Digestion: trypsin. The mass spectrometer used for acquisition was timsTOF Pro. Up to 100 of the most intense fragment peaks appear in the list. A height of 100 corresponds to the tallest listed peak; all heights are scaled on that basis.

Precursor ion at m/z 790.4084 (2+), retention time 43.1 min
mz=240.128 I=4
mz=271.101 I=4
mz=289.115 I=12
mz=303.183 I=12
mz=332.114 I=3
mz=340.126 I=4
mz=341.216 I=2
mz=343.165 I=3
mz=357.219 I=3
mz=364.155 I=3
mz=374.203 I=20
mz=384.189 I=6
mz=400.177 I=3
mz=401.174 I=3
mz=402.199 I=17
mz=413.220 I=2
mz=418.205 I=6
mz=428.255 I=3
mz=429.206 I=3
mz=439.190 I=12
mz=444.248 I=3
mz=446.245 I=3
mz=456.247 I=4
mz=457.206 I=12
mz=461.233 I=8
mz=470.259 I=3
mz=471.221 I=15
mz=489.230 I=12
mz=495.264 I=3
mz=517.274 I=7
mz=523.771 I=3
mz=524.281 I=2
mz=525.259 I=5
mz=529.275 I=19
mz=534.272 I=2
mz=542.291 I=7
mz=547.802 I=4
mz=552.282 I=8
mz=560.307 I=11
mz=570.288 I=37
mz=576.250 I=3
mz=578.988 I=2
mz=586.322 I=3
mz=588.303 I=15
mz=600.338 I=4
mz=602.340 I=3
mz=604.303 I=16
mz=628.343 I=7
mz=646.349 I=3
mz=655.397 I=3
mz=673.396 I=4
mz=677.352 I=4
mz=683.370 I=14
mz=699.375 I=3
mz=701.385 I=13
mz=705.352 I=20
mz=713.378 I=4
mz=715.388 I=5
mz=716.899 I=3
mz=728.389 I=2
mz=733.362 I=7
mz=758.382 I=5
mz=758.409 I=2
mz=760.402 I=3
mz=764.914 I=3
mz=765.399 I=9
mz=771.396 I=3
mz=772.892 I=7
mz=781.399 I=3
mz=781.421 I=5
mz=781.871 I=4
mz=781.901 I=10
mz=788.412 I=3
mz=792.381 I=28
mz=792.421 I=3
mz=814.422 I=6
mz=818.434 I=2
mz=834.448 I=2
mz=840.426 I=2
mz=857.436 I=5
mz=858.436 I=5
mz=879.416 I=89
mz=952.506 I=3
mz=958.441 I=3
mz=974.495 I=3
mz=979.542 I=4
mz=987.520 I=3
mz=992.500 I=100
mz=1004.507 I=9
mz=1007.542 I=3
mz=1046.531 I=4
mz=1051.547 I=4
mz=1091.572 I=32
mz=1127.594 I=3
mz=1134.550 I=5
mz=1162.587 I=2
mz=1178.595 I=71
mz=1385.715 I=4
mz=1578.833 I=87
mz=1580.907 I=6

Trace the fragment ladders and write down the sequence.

The neutral mass calculated from the precursor m/z 790.4084 and charge 2+ is 1578.802 Da.

y series (read from the C-terminus; start 19.018, water plus a proton):
y2 303.183: +284.165 = tentatively Q + R, order unknown
y3 418.205: +115.022 = D
y4 517.274: +99.069 = V
y5 604.303: +87.029 = S
y6 705.352: +101.049 = T
y7 792.381: +87.029 = S
y8 879.416: +87.035 = S
y9 992.500: +113.084 = L/I
y10 1091.572: +99.072 = V
y11 1178.595: +87.023 = S
Last y ion to whole peptide (MH+): 401.21 = residues left unassigned

The b-ion series, read from the N-terminus, with a start of 1.007 (one proton):
b? 289.115: +288.108 = tentatively C(+71.04) + N, order unknown
b? 402.199: +113.084 = L/I
b? 489.230: +87.031 = S
b? 588.303: +99.073 = V
b? 701.385: +113.082 = L/I
b? 788.412: +87.027 = S
b? 1162.587: +374.175 = residues left unassigned
Spacing between the final b ion and MH+ minus water: 399.21 = residues left unassigned

From these steps alone: {288.108}LSVLSSTSVD{284.165}. I and L are not distinguished.

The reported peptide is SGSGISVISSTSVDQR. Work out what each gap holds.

288.108 = SGSG (calculated 288.107)
284.165 = QR (calculated 284.160)
Calculated mass 1578.785 Da; observed 1578.802 Da.

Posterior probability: 99%
Explained peaks: y2 at 303.183; y3 at 418.205; y4 at 517.274; y5 at 604.303; y6 at 705.352; y7 at 792.381; y8 at 879.416; y9 at 992.500; y10 at 1091.572; y11 at 1178.595; y12(2+) at 646.349; b4 at 289.115; b5 at 402.199; b6 at 489.230; b7 at 588.303; b8 at 701.385; b9 at 788.412; b13 at 1162.587; y3-NH3 at 401.174; y9-H2O at 974.495; b4-H2O at 271.101; b5-H2O at 384.189; b6-H2O at 471.221; b7-H2O at 570.288; b8-H2O at 683.370; b10-H2O at 857.436; a5 at 374.203; a6 at 461.233; a7 at 560.307; prec-H2O(2+) at 781.399; prec-NH3(2+) at 781.901; b10-H2O 13C at 858.436